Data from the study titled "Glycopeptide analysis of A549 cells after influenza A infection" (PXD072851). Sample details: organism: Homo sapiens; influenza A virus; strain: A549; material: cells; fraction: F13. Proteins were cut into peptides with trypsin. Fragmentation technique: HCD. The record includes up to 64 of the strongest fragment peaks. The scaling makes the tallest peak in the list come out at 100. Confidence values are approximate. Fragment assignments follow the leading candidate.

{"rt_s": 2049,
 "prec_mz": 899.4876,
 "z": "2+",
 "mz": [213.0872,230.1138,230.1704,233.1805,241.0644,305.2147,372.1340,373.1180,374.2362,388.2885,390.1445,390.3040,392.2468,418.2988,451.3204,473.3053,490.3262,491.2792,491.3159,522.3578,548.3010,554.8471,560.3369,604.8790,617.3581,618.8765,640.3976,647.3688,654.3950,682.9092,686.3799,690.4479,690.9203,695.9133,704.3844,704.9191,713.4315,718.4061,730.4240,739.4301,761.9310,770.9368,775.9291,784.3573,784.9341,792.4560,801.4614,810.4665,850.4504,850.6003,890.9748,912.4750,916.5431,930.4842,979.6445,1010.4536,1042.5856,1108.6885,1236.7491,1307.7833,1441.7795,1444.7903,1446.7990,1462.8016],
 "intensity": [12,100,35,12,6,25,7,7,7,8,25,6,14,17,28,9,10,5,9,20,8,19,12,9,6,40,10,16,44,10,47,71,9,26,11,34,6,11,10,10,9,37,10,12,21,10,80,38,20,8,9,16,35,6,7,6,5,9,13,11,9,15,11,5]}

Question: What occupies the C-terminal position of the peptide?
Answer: Asparagine (N)

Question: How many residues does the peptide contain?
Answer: Peptide length = 10 residues.

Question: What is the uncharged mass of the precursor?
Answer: 1796.961 Da, calculated as (m/z − 1.00728) × 2.

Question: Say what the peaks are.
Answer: 230.11 (y2); 390.14 (y3); 418.30 (b1); 850.60 (b2); 979.64 (b3); 1108.69 (b4); 1236.75 (b5); 618.88 (b5 2+); 1307.78 (b6); 654.40 (b6 2+); 704.92 (b7 2+); 784.93 (b8 2+); 213.09 (y2-NH3); 372.13 (y3-H2O); 373.12 (y3-NH3); 695.91 (b7-H2O 2+); 775.93 (b8-H2O 2+); 390.30 (a1); 890.97 (precursor-NH3 2+); 305.21 (tag ion)

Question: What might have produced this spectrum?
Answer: [+304.2071]-LK[+304.2071]EEQATC[+57.0215]PN
Estimated confidence: 99%

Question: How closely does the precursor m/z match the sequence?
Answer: Expected m/z 899.4867; deviation +1.0 ppm.

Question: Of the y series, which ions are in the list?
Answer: y2 and y3.

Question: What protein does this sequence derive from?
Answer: Zinc finger TRAF-type-containing protein 1 (ZFTRAF1, P0DTL6, Homo sapiens), residues 145 to 154.